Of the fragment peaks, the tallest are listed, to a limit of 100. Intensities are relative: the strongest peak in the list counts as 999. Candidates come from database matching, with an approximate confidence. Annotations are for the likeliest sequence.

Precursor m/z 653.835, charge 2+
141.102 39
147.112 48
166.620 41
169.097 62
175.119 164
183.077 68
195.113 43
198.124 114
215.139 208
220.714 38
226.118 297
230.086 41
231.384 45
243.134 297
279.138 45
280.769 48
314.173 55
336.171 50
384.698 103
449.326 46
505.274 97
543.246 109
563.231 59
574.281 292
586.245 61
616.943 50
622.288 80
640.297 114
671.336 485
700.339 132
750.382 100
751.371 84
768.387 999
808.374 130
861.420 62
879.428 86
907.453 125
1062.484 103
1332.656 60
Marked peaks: internal-AP-28 at 141.102; y(1) at 147.112; internal-AP at 169.097; internal-PP at 195.113; internal-PQ-28 at 198.124; a(2) at 215.139; internal-PQ at 226.118; b(2) at 243.134; b(3) at 314.173; y(6)^2 at 336.171; y(7)^2 at 384.698; y(5) at 574.281; y(6) at 671.336; y(7)-18 at 750.382; y(7) at 768.387; y(8)-17 at 879.428
Rank 1: LEAPQPPPSNEK, probability 99%
Modifications: none | Molecular formula: C57H91N15O20 | Matched intensity: 65% | Bonds covered: 6 of 11 | Source protein: Mitochondrial import inner membrane translocase subunit tim17 (MMYC01_202503, A0A175WDC6) | Protein positions: 149-160 | Protein's organism: Madurella mycetomatis | Stretches of unproven order: L1-E2, P4-Q5, P8-E11

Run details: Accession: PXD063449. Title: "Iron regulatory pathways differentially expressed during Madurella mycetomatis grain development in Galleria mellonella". The analysed material came from Madurella mycetomatis. Experimental condition: strain: MM55; material: mycelia; treatment: iron limitation; time: 7 days; medium: iron-deplete yeast nitrogen base with glucose and glutamine, pH 6.5; extract: SDS lysate, FASP tryptic digest. Enzymatic digestion was performed using trypsin. The instrument was Q Exactive, and the fragmentation method was HCD.